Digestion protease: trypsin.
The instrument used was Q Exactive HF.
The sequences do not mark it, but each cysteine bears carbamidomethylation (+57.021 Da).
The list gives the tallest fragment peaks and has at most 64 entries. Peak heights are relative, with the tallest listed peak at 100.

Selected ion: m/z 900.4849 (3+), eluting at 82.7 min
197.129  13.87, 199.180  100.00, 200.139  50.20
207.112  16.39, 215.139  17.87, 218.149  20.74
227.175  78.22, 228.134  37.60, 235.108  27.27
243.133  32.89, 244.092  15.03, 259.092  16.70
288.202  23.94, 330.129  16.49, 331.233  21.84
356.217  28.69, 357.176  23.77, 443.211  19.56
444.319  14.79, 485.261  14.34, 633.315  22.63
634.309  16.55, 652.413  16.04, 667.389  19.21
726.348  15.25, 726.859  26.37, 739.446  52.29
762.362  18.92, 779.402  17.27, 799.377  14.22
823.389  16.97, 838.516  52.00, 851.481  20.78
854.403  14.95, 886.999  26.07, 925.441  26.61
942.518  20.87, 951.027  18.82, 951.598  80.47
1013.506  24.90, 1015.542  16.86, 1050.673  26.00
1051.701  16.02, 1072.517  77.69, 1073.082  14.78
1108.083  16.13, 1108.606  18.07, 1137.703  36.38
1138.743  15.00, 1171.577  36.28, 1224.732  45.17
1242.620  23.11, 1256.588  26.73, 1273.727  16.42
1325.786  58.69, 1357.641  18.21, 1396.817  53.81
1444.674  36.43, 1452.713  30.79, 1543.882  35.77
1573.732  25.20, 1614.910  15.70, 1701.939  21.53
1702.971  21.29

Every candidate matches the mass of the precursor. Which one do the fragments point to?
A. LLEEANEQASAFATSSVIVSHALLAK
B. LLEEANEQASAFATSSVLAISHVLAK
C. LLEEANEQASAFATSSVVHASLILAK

Answer: A, LLEEANEQASAFATSSVIVSHALLAK.

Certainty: 0.90
Peak assignments:
a2 199.180
y2-H2O 200.139
LE-CO internal 215.139
y2 218.149
b2 227.175
LE internal 243.133
NE internal 244.092
EE internal 259.092
EEA internal 330.129
y3 331.233
b3 356.217
LEEA internal 443.211
y4 444.319
b4 485.261
y6 652.413
y7 739.446
b7 799.377
y8 838.516
y17 2+ 851.481
y18 2+ 886.999
y19-NH3 2+ 942.518
y19 2+ 951.027
y9 951.598
y20 2+ 1015.542
y10 1050.673
y22 2+ 1108.083
y11 1137.703
y12 1224.732
y13 1325.786
b13-NH3 1357.641
y14 1396.817
y15 1543.882
y16 1614.910
y17 1701.939
Probable second peptide in the scan: NLESDAVFAQMADYVK (2+, m/z 900.93): b2 228.134, b3 357.176, y6 726.348, y7 854.403, y8 925.441, y9 1072.517, y10 1171.577, y11 1242.620, y13 1444.674